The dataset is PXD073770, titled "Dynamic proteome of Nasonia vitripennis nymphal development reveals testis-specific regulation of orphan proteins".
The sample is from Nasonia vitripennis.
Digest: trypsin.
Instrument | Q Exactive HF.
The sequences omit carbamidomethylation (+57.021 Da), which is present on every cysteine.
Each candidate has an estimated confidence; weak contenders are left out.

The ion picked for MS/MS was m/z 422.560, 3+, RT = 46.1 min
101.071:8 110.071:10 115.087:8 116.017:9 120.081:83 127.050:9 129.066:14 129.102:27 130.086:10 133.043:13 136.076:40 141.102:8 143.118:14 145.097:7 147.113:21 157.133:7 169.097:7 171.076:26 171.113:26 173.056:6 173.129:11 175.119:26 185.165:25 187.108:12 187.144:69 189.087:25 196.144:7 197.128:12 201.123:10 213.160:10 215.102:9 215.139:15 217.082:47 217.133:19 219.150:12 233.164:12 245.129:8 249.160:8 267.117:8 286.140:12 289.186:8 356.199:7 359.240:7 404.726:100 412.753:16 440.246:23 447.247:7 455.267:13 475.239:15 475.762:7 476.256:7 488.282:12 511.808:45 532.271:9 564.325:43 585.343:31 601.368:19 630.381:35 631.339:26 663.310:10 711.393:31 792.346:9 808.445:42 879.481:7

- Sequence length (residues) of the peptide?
  The peptide is 12 residues long.

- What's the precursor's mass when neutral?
  1264.658 Da = 3 × (m/z − 1.00728).

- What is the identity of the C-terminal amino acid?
  Arginine, symbol R.

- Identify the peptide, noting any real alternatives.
  - TDVAAPFGGFKR [secure, 99%]

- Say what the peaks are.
  120.081 imm(F), 175.119 y1, 189.087 a2, 217.082 b2, 217.133 y3-NH3^2, 286.140 int DVA, 356.199 y6^2, 404.726 y7^2, 440.246 y8^2, 475.762 y9^2, 564.325 y5, 711.393 y6, 808.445 y7, 879.481 y8

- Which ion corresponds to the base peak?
  Peak m/z 404.726 -> y7^2: the last 7 residues (PFGGFKR), charge 2+.